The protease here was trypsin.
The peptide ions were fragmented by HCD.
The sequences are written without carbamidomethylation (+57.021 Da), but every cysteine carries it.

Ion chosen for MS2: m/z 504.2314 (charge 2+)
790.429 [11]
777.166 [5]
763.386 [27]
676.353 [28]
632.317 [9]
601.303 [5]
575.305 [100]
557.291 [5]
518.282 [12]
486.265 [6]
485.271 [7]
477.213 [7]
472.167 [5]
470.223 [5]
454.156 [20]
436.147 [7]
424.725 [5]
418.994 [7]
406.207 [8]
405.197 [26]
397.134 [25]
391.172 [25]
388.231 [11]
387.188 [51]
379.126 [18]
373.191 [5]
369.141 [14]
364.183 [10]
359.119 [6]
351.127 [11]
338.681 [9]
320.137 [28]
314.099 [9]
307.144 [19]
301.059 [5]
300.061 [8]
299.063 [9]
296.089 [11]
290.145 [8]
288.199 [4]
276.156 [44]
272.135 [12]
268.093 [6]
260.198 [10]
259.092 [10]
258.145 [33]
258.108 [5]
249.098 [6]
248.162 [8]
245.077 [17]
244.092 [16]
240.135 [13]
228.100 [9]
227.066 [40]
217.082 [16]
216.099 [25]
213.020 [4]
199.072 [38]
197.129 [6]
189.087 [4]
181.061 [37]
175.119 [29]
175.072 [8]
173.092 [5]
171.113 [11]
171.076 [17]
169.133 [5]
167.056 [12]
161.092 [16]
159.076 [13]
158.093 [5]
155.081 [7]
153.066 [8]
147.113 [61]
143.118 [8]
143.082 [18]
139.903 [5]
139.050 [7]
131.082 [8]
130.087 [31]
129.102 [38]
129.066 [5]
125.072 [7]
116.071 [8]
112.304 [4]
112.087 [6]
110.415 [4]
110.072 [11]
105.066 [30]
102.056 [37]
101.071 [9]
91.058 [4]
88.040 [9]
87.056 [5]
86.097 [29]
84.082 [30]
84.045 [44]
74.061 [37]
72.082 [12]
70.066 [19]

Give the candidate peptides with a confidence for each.
EDSTGIEEK, 0.99

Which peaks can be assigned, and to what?
575.305 y5, 147.113 y1, 387.188 y3-H2O, 84.045 E-H2O immonium, 276.156 y2, 227.066 b2-H2O, 129.102 y1-H2O, 74.061 T immonium, 102.056 a1, 258.145 y2-H2O, 130.087 y1-NH3, 84.082 K-NH3 immonium, 86.097 L/I immonium, 676.353 y6, 763.386 y7, 405.197 y3, 245.077 b2, 217.082 a2, 518.282 y4, 338.681 y6^2, 88.040 D immonium, 314.099 b3-H2O, 557.291 y5-H2O, 472.167 b5-H2O, 373.191 y7-H2O^2

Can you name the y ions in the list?
y1, y2, y3, y4, y5, y6 and y7.

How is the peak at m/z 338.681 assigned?
The annotation at m/z 338.681 is y6^2, which stands for the last 6 residues (TGIEEK), charge 2+.

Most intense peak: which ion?
Peak m/z 575.305 -> y5: the last 5 residues (GIEEK), charge 1+.